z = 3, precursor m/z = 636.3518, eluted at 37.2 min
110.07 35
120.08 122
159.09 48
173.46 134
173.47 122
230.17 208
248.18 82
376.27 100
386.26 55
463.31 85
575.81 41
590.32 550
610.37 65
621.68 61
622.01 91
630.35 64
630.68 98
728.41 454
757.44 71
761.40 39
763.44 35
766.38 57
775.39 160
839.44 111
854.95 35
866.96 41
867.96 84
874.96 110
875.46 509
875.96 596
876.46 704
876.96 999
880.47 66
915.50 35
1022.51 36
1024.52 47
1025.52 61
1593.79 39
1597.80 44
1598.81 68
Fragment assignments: none
Proposed peptide: no peptide assigned

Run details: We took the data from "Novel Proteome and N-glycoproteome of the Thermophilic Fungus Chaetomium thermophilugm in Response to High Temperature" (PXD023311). The analysed material came from Thermochaetoides thermophila. Sample details: strain: CGMCC 3.17990; material: mycelium; medium: CCM medium; time: 3 days growth; temperature: 30, 50 and 55 °C mixed in one TMT set; fraction: 13. Digestion protease: trypsin. Fragmentation: HCD; instrument: Q Exactive Plus.